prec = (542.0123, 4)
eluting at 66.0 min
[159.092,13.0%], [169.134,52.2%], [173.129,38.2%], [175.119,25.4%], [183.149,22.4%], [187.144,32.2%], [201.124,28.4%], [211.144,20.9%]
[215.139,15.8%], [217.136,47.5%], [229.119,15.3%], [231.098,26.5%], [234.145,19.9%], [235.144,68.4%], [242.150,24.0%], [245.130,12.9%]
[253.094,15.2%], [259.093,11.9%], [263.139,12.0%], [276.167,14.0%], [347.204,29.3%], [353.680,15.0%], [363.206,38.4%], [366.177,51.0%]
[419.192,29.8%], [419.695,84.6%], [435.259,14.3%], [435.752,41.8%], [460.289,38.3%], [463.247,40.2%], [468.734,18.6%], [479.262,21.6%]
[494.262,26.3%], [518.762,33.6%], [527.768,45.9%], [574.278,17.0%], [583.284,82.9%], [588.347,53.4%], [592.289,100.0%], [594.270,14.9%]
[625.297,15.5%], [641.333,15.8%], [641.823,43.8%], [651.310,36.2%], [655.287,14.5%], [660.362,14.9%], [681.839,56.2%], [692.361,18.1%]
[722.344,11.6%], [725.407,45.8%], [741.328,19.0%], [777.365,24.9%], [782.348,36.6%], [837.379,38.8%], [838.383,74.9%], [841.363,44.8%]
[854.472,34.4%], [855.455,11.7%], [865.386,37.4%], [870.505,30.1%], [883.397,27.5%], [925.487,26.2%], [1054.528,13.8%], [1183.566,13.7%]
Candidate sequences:
#1 IDHIDGMTVEEAEHQLATR (confidence 99%)
Calculated mass: 2164.0219 Da; Intensity explained: 49%; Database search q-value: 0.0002; Residues whose order the peaks leave open: I1-D2, D5-G6, A12-E13
Fragment matches:
175.119 y1
201.124 a2
229.119 b2
231.098 internal EE-CO
242.150 internal QL
253.094 internal DH
259.093 internal EE
276.167 y2
347.204 y3
363.206 y6++
366.177 b3
460.289 y4
463.247 y8++
479.262 b4
518.762 y9-H2O++
527.768 y9++
583.284 y10-H2O++
588.347 y5
592.289 y10++
641.823 y11++
651.310 b6
722.344 precursor+++
725.407 y6
782.348 b7
865.386 b8-H2O
883.397 b8
925.487 y8
1054.528 y9
1183.566 y10

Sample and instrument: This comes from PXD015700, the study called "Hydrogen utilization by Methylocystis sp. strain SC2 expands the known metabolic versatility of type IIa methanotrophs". This one is from Methylocystis hydrogenophila. The sample: strain: SC2; material: cells. Peptides were generated by digestion with trypsin. The data come from Q Exactive.